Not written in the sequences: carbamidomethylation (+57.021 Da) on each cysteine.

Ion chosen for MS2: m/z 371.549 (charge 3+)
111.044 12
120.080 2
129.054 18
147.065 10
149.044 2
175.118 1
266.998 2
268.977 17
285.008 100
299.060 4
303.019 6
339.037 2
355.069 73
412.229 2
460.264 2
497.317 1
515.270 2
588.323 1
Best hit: RGPTLQWVR
Estimated confidence: probable, 90%
Elemental formula: C50H81N17O12; Calculated mass: 1111.6251 Da; Explained intensity: 2%; Bond coverage: 4 of 8; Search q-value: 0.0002; Species: Mycolicibacterium smegmatis
Explained peaks: 175.118 [y1], 412.229 [b4], 460.264 [y3], 588.323 [y4]

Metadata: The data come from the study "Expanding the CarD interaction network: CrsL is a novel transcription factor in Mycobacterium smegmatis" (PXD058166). The analysed material came from Mycolicibacterium smegmatis. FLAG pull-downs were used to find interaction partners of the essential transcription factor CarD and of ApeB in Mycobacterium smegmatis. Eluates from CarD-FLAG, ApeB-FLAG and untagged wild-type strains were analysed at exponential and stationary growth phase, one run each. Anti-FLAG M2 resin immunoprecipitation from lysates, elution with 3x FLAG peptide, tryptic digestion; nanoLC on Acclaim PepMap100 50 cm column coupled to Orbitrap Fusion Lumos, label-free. Sample conditions: material: cells; genotype: wild type (untagged); time: stationary phase (24 h); medium: Middlebrook 7H9 with 0.2% glycerol and 0.05% Tween 80; extract: anti-FLAG immunoprecipitation eluate. Cleavage enzyme: trypsin. Fragmentation was carried out by HCD, with Orbitrap Fusion Lumos as the instrument.